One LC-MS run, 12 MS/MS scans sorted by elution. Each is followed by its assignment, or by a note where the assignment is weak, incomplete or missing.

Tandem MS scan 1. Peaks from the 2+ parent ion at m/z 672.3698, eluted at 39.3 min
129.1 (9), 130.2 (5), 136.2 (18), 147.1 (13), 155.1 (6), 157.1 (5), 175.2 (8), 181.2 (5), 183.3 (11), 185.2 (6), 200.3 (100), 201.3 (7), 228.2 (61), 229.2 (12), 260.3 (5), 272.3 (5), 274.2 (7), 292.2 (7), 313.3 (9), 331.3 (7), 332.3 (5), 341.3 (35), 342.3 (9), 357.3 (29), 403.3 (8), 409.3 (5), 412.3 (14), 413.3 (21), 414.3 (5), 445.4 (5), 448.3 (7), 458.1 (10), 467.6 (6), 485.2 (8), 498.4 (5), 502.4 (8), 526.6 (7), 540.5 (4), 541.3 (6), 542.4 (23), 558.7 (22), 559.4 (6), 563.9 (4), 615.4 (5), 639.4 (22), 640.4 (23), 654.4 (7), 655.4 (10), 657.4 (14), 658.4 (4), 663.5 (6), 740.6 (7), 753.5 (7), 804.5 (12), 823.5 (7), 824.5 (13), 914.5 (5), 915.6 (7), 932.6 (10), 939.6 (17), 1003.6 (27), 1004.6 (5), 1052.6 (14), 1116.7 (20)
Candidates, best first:
1. NILAQM(ox)N(deam)GKPLK, 0.98
Cleavages seen: 10 of 11
Residues whose order the peaks leave open: G8-K9
Identified fragments: y1 147.1, y2 260.3, y3 357.3, y5 542.4, y6 657.4, y7 804.5, y8 932.6, y9 1003.6, y9++ 502.4, y10 1116.7, y11++ 615.4, b2 228.2, b3 341.3, b4 412.3, b5 540.5, y1-H2O 129.1, y6-NH3 640.4, y8-H2O 914.5, y8-NH3 915.6, a2 200.3, a3 313.3, precursor-H2O++ 663.5, y6 M+1 658.4, y9 M+1 1004.6

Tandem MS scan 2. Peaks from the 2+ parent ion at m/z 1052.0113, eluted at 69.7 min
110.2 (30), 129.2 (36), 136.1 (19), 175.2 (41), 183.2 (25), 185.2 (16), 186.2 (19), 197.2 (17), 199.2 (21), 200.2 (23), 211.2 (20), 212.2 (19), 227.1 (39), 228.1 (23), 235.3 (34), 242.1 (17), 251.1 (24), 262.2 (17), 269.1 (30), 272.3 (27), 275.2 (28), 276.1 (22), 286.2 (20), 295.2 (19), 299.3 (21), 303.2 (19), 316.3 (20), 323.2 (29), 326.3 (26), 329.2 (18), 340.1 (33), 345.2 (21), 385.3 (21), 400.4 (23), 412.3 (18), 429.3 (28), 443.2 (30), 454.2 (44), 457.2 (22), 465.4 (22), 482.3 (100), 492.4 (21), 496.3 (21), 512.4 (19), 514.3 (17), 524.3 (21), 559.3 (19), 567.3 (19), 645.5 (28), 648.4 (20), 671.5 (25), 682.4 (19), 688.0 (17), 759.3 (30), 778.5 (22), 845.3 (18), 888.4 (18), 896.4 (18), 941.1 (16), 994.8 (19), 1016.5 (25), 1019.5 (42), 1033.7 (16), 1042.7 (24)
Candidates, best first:
1. (+26)-QGGANIDYLEQENYPPLR, 0.90
Cleavages seen: 13 of 17
Residues whose order the peaks leave open: Q1-G3, L9-E10, P16-L17
Identified fragments: y1 175.2, y3 385.3, y4 482.3, y5 645.5, y6 759.3, y7 888.4, y8 1016.5, b3 269.1, b4 340.1, b5 454.2, b6 567.3, b7 682.4, b8 845.3, b3-H2O 251.1, b4-NH3 323.2, immonium Y 136.1

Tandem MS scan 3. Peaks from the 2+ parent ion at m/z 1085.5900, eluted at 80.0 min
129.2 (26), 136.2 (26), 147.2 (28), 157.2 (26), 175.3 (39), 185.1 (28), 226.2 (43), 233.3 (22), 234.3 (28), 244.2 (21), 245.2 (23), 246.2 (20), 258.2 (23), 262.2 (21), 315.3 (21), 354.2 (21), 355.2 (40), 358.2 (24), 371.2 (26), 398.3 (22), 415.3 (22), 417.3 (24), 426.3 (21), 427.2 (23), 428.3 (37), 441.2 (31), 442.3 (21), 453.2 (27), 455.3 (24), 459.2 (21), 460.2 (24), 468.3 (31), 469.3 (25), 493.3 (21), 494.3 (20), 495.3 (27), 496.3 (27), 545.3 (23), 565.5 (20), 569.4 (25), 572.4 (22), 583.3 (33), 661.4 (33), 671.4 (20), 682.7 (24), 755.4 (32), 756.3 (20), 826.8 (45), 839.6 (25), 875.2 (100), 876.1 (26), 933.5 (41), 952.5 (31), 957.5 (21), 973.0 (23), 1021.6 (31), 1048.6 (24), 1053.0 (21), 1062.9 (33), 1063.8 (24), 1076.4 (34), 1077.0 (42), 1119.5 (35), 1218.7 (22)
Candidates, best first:
1. KPELDAK(cam)LVADSITSQLER, 0.70
Identified fragments: y1 175.3, y3 417.3, y4 545.3, y8 933.5, y9 1048.6, y10 1119.5, y11 1218.7, y17++ 973.0, y18++ 1021.6, b2 226.2, b3 355.2, b4 468.3, b5 583.3, b8 952.5, y1-H2O 157.2, precursor-H2O++ 1077.0

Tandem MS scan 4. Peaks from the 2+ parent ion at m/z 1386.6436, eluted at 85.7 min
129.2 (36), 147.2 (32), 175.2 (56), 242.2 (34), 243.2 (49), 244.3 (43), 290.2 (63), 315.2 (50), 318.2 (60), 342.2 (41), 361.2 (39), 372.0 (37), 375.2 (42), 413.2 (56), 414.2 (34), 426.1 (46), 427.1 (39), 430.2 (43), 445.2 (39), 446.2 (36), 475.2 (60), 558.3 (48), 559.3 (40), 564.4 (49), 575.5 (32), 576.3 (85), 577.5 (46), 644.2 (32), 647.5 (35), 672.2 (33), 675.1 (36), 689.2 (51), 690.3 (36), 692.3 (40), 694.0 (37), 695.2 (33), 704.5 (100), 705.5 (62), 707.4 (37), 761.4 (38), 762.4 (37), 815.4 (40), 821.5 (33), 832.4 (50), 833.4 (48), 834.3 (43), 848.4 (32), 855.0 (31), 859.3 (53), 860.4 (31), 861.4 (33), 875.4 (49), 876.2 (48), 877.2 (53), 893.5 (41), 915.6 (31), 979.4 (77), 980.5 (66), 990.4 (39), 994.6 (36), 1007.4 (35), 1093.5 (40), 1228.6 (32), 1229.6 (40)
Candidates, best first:
1. WMMDQSNIGSGATVAELM(ox)QGATNTLK via the M+2 peak, 0.40
2. WMMDQSN(deam)IGSGATVAELM(ox)QGATNTLK via the M+1 peak, 0.20
3. WMMDQSNIGSGATVAELM(ox)Q(deam)GATNTLK via the M+1 peak, 0.20
Either deamidation, or the instrument picked a heavier isotope.
Identified fragments (first sequence): y1 147.2, y3 361.2, y4 475.2, y5 576.3, y6 647.5, y7 704.5, y8 832.4, y9 979.4, b2 318.2, b4 564.4, b5 692.3, b7 893.5, a2 290.2

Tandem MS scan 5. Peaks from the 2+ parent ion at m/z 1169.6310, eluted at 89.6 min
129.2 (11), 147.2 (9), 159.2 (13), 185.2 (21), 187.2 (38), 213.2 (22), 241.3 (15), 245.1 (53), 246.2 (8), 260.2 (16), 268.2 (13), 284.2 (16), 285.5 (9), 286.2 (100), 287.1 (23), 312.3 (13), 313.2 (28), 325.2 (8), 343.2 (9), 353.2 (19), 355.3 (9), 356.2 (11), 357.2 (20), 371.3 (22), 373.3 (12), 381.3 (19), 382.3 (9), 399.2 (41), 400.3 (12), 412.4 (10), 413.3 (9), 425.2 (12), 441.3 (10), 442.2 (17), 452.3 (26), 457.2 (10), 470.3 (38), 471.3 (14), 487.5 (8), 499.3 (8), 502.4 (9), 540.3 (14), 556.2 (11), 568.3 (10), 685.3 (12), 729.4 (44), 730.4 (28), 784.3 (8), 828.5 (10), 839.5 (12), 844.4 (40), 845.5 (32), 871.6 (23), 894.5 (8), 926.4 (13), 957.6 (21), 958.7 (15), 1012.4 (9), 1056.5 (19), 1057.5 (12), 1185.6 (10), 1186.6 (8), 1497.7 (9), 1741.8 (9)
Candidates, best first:
1. SVVLAQPM(ox)PDVEVLN(deam)GGLEILK, 0.95
Cleavages seen: 13 of 21
Residues whose order the peaks leave open: S1-V2, Q6-V11, G16-L18
Identified fragments: y1 147.2, y2 260.2, y3 373.3, y4 502.4, y7 729.4, y8 844.4, y9 957.6, y10 1056.5, y11 1185.6, b2 187.2, b3 286.2, b4 399.2, b5 470.3, y1-H2O 129.2, y3-H2O 355.3, y3-NH3 356.2, b3-H2O 268.2, b4-H2O 381.3, b5-H2O 452.3, a2 159.2, a4 371.3, a5 442.2, b4 M+1 400.3, b5 M+1 471.3, y9 M+1 958.7, y10 M+1 1057.5, y11 M+1 1186.6

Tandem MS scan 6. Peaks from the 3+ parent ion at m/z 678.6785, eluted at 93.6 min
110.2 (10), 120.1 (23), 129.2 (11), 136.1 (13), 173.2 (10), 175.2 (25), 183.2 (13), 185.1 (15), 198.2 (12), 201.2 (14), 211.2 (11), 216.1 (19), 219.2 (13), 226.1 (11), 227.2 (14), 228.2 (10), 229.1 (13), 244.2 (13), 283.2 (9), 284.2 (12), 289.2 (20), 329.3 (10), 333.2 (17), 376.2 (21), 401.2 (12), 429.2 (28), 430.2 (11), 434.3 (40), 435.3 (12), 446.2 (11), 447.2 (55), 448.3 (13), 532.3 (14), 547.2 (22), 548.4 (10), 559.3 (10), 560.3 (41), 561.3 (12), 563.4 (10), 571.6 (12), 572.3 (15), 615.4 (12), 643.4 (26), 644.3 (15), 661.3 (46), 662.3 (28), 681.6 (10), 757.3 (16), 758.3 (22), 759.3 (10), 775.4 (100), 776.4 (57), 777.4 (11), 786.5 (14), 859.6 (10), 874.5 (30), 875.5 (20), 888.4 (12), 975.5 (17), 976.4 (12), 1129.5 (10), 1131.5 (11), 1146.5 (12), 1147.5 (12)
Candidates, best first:
1. (+26)-FDSAITNLGNTVTNLNSAR, 0.85
Cleavages seen: 8 of 18
Residues whose order the peaks leave open: F1-D2, A4-T6, N7-L8, G9-N10, V12-N16, S17-A18
Identified fragments: y1 175.2, y3 333.2, y8 874.5, y9 975.5, y11 1146.5, b2 289.2, b3 376.2, b6 661.3, b8 888.4, y2-NH3 229.1, b6-H2O 643.4, a5 532.3, b4-H2O or y4-H2O 429.2, y4 or b4 447.2, y5 or b5 560.3, b7-NH3 or y7-NH3 758.3, y7 or b7 775.4, immonium F 120.1, y8 M+1 875.5, y9 M+1 976.4

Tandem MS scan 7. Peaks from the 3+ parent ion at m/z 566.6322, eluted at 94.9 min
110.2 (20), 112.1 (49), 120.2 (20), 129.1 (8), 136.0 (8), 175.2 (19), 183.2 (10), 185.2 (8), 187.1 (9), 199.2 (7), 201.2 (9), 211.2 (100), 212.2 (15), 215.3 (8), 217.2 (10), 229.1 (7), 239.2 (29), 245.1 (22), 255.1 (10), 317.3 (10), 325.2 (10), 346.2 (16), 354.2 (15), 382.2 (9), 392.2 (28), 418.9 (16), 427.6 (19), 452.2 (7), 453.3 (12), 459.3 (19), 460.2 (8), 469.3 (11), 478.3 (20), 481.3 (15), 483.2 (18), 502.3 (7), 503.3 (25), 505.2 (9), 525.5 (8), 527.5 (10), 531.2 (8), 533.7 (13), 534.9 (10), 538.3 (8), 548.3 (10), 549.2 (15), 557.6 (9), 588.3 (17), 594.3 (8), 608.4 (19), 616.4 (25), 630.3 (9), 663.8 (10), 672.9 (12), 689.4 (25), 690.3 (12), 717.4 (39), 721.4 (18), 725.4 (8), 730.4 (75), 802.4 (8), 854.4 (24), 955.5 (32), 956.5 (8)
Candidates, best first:
1. (+26)-VLDEFITHTLGEAAR, 0.85
Cleavages seen: 11 of 14
Residues whose order the peaks leave open: V1-L2, G11-E12
Identified fragments: y1 175.2, y3 317.3, y5 503.3, y6 616.4, y7 717.4, y8 854.4, y8++ 427.6, y9 955.5, y9++ 478.3, y10++ 534.9, y11++ 608.4, y12++ 672.9, y13++ 730.4, b2 239.2, b3 354.2, b4 483.2, b5 630.3, y2-NH3 229.1, b6-H2O 725.4, a2 211.2, immonium H 110.2, y9 M+1 956.5

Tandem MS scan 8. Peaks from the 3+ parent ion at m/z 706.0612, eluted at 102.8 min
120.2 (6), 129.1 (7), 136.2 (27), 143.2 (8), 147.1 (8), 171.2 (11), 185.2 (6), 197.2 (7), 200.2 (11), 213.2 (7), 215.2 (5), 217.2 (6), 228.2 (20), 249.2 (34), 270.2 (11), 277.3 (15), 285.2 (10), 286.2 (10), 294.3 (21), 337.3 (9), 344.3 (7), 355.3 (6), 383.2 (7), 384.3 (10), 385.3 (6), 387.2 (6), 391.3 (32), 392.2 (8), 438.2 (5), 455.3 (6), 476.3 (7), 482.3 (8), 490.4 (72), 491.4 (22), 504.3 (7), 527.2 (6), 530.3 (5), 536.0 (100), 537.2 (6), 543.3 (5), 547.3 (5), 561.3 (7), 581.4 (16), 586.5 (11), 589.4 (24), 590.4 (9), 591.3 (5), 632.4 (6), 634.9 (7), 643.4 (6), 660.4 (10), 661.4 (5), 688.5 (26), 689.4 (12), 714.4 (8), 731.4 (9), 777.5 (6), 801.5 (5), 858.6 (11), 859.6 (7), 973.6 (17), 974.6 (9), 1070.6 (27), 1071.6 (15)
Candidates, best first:
1. YINIGVAVDTPN(deam)GLVVPVFK, 0.95
Cleavages seen: 17 of 19
Residues whose order the peaks leave open: Y1-I2, V8-D9
Identified fragments: y1 147.1, y2 294.3, y3++ 197.2, y4 490.4, y5 589.4, y6 688.5, y7 801.5, y8 858.6, y9 973.6, y10 1070.6, y10++ 536.0, y11++ 586.5, b2 277.3, b3 391.3, b4 504.3, b5 561.3, b6 660.4, b7 731.4, y1-H2O 129.1, y12-H2O++ 634.9, b5-H2O 543.3, b6-NH3 643.4, b7-NH3 714.4, a2 249.2, a4 476.3, immonium F 120.2, immonium Y 136.2, b3 M+1 392.2, y4 M+1 491.4, y5 M+1 590.4, b6 M+1 661.4, y6 M+1 689.4, y8 M+1 859.6, y9 M+1 974.6, y10 M+1 1071.6

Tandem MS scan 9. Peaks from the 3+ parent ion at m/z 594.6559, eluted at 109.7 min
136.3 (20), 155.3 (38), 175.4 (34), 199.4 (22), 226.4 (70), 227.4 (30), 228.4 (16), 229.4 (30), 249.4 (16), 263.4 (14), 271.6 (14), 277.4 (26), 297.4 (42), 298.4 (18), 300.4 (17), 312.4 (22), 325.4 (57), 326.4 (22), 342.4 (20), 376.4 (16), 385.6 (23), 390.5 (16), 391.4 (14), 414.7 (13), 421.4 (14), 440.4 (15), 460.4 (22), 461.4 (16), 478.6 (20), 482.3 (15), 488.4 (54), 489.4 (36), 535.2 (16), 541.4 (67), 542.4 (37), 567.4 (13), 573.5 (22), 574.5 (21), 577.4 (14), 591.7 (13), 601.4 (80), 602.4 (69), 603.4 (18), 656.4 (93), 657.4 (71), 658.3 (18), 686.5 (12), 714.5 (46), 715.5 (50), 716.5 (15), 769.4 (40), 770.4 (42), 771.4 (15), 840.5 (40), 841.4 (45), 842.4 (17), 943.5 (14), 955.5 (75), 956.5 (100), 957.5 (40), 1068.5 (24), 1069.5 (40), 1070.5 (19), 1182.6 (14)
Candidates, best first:
1. PGAVYLLIDAIDTQHR, 0.99
Cleavages seen: 14 of 15
Residues whose order the peaks leave open: P1-G2
Identified fragments: y1 175.4, y2 312.4, y3 440.4, y4 541.4, y4++ 271.6, y5 656.4, y6 769.4, y6++ 385.6, y7 840.5, y8 955.5, y8++ 478.6, y9 1068.5, y9++ 535.2, y10++ 591.7, b2 155.3, b3 226.4, b4 325.4, b5 488.4, b6 601.4, b7 714.5, b8++ 414.7, a6 573.5, a7 686.5, immonium Y 136.3

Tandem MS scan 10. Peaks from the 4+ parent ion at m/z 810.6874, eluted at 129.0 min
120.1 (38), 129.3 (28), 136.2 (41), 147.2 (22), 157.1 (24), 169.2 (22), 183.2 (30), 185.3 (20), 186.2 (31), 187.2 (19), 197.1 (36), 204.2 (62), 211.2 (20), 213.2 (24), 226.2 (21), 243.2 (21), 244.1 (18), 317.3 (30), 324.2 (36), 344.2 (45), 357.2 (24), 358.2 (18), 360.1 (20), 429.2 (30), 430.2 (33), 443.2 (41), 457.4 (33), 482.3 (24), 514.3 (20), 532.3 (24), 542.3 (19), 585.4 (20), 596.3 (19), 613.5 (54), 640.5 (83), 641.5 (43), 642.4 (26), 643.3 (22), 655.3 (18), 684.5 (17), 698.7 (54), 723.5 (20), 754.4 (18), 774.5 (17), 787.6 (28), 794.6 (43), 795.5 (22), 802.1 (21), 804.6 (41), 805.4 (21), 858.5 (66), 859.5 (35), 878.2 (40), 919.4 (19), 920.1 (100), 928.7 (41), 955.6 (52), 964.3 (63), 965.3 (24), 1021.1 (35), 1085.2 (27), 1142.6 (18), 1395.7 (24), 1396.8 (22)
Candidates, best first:
1. (+26)-LGFIYQFHHLLPDFTALENVAM(ox)PLLIGK, 0.80
Identified fragments: y1 147.2, y2 204.2, y3 317.3, y4 430.2, y6 640.5, y7 787.6, y8 858.5, b2 197.1, b3 344.2, b4 457.4, b9++ 585.4, b11 1395.7, b11++ 698.7, b13++ 804.6, b14++ 878.2, b15++ 928.7, b16++ 964.3, b18++ 1085.2, y2-H2O 186.2, a2 169.2, immonium F 120.1, immonium Y 136.2, y6 M+1 641.5, y8 M+1 859.5, b11 M+1 1396.8

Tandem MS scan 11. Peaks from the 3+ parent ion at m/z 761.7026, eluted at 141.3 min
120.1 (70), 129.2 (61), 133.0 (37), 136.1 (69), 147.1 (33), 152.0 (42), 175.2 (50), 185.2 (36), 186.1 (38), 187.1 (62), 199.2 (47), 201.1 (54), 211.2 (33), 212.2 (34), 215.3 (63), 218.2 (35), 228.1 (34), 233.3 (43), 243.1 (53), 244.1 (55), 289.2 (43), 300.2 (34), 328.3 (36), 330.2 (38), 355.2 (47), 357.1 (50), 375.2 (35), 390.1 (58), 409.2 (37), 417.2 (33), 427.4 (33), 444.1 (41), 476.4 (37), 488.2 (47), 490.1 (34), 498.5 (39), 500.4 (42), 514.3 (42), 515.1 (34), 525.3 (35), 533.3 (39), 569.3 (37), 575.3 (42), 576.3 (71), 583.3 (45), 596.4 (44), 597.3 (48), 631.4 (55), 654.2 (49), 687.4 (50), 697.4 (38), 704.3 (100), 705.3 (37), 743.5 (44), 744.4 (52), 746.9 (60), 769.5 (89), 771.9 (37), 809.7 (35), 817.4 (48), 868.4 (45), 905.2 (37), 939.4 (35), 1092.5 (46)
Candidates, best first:
1. TLGEFTITLDC(cam)DVIQADGGTR via the M+1 peak, 0.90
Cleavages seen: 8 of 20
Residues whose order the peaks leave open: T1-L2, G3-F5, T6-L9, C11-I14, A16-D17, G18-T20
Identified fragments: y1 175.2, y4 390.1, y6 576.3, y7 704.3, y11++ 596.4, y12++ 654.2, y16++ 868.4, b2 215.3, a2 187.1, a3 244.1, y8 or y15++ 817.4, immonium F 120.1, y7 M+1 705.3

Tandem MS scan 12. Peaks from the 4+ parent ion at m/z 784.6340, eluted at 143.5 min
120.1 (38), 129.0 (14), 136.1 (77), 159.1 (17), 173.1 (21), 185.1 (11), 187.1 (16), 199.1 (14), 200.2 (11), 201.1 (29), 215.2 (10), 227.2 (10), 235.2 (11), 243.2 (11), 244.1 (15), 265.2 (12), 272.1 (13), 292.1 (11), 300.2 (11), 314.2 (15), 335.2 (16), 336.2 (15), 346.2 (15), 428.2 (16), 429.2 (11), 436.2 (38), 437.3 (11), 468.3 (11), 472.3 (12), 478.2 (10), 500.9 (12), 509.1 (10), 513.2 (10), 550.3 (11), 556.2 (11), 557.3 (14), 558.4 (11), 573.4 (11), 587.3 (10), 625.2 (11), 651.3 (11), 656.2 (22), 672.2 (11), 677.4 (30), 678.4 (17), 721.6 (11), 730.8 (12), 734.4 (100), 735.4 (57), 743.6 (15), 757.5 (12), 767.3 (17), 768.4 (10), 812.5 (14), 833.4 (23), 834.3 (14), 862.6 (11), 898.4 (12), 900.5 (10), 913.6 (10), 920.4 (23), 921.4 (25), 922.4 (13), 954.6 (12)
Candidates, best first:
1. SLLNQN(deam)GDGYGGSLTYAIGEGFSVGGAITTSK, 0.55
2. SLLN(deam)QNGDGYGGSLTYAIGEGFSVGGAITTSK, 0.20
3. SLLNQ(deam)NGDGYGGSLTYAIGEGFSVGGAITTSK, 0.05
Same sequence; the site is what is uncertain.
Identified fragments (first sequence): y3 335.2, y4 436.2, y7 677.4, y8 734.4, y9 833.4, y10 920.4, b2 201.1, b3 314.2, b4 428.2, b5 556.2, b9 900.5, b18++ 913.6, y1-H2O 129.0, b16-H2O++ 812.5, a2 173.1, immonium F 120.1, immonium Y 136.1, y4 M+1 437.3, y7 M+1 678.4, y8 M+1 735.4, y9 M+1 834.3

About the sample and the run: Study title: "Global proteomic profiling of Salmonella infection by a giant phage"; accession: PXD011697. Recorded for this sample: organism: Salmonella enterica serovar Typhimurium; material: cells; medium: M9CA medium with glucose. Enzymatic digestion was performed using trypsin. Mass spectrometer used: Orbitrap Fusion Lumos. Fragment tolerance: 0.5 m/z.